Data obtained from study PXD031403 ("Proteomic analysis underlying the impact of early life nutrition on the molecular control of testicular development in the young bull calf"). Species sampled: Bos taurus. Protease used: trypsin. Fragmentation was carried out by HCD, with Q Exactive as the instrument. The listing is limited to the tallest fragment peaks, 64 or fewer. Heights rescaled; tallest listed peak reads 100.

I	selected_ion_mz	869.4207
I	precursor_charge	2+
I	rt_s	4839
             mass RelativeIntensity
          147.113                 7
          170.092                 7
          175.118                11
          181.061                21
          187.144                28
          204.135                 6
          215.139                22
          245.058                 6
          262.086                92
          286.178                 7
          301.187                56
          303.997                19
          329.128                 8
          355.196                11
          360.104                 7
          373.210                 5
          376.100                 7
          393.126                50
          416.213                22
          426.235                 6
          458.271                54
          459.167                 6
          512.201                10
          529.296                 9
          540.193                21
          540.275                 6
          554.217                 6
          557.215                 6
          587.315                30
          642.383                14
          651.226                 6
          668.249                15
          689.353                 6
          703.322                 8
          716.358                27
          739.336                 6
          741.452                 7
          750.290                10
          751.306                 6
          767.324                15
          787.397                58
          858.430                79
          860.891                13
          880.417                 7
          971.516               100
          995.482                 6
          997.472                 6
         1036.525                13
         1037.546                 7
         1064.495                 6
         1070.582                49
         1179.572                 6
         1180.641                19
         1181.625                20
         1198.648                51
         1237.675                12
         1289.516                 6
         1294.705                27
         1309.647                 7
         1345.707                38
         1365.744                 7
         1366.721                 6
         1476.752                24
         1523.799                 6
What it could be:
#1 NM[Oxidation]MFQVLAAEEPSVR (0.99)
Matched intensity: 65% | Backbone bonds with an ion: 11 of 14 | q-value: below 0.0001 | Protein match: Sepiapterin reductase (SPR, Q17QK8) | Position in protein: 184-198 | Organism: Bos taurus | Precursor neutral mass: 1736.827 Da | Residues whose order the peaks leave open: N1-M2, P12-V14
Identified fragments:
175.118 y1
245.058 b2-NH3
262.086 b2
329.128 b3-CH4SO
376.100 b3-NH3
393.126 b3
458.271 y4
512.201 a4
540.193 b4
587.315 y5
651.226 b5-NH3
668.249 b5
703.322 b6-CH4SO
716.358 y6
750.290 b6-NH3
767.324 b6
787.397 y7
858.430 y8
971.516 y9
1070.582 y10
1180.641 y11-H2O
1181.625 y11-NH3
1198.648 y11
1345.707 y12
1476.752 y13
Probably co-isolated: TLASAGGPDNLVLLDPGK [z=2] - y1 147.113, y2 204.135, b2 215.139, b3 286.178, y3 301.187, b4 373.210, y4 416.213, y5 529.296, y6 642.383, y7 741.452, y12 1237.675, y13 1294.705, y14 1365.744, y16 1523.799